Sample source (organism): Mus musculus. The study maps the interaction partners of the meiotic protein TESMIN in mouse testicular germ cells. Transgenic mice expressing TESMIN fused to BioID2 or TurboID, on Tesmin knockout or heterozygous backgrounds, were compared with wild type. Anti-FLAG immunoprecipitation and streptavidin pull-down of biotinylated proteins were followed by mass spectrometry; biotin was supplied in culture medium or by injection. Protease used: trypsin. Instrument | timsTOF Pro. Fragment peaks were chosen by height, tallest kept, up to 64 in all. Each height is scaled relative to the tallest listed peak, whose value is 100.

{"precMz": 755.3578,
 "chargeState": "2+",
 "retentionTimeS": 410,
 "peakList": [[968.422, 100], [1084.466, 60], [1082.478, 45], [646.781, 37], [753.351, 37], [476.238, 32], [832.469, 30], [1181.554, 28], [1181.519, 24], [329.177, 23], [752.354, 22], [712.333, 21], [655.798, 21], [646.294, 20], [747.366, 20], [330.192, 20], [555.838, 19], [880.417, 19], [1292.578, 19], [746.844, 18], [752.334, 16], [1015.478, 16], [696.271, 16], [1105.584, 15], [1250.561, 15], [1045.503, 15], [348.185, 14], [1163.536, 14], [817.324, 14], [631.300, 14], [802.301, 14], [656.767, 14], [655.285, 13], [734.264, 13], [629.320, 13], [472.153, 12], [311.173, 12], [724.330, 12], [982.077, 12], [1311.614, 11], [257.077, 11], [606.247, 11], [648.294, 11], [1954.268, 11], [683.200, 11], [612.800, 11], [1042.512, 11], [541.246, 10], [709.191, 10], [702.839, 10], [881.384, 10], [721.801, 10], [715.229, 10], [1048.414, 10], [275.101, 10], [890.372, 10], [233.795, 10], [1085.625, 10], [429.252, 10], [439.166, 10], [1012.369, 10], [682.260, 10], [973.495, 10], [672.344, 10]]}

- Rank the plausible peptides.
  {"SLQVNSEEFQNSK": "99%"}

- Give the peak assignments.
  311.17  b3-H2O
329.18  b3
348.19  y3
476.24  y4
629.32  b6
646.29  y11-H2O++
646.78  y11-NH3++
702.84  y12-H2O++
746.84  p-NH3++
752.35  y6
881.38  y7
968.42  y8
1082.48  y9
1163.54  y10-H2O
1181.55  y10
1292.58  y11-NH3

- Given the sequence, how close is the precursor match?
  Since the calculated m/z is 755.3626, the error works out to -6.4 ppm.

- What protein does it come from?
  Coiled-coil domain containing 30 (Ccdc30, A0A571BEJ8), residues 50 to 62.